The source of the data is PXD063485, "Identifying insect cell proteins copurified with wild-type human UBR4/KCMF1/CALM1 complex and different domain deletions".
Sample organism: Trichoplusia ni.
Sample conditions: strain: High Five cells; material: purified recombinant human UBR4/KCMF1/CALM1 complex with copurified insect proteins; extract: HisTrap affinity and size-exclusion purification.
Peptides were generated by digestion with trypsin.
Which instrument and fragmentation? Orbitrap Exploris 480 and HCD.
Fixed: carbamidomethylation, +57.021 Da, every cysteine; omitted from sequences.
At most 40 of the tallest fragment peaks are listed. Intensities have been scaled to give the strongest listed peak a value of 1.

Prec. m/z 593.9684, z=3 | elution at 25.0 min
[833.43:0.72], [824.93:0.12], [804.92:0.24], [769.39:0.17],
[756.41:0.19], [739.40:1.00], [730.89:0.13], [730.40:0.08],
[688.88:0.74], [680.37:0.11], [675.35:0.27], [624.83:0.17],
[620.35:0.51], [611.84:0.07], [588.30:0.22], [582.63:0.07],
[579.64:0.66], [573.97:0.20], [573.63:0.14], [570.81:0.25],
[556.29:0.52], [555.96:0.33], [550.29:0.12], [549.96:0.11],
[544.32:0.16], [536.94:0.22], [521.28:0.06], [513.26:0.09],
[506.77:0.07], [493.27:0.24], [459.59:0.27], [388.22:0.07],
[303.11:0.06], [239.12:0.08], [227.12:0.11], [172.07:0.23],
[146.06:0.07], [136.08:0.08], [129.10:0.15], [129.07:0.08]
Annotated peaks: y1-H2O at 129.10 | b2 at 172.07 | int(TH) at 239.12 | b3 at 303.11 | y4 at 388.22 | y13+++ at 493.27 | y9++ at 521.28 | y5 at 544.32 | y15+++ at 555.96 | y15+++ 13C at 556.29 | y10++ at 570.81 | parent-NH3+++ at 588.30 | y11-NH3++ at 611.84 | y11++ at 620.35 | y12-NH3++ at 680.37 | y12++ at 688.88 | y13-H2O++ at 730.40 | y13-NH3++ at 730.89 | y13++ at 739.40 | y7 at 756.41 | y14++ at 804.92 | y15-NH3++ at 824.93 | y15++ at 833.43
Matches:
1) [Carbamyl]-AGMTHVVREPDRPGSK 0.80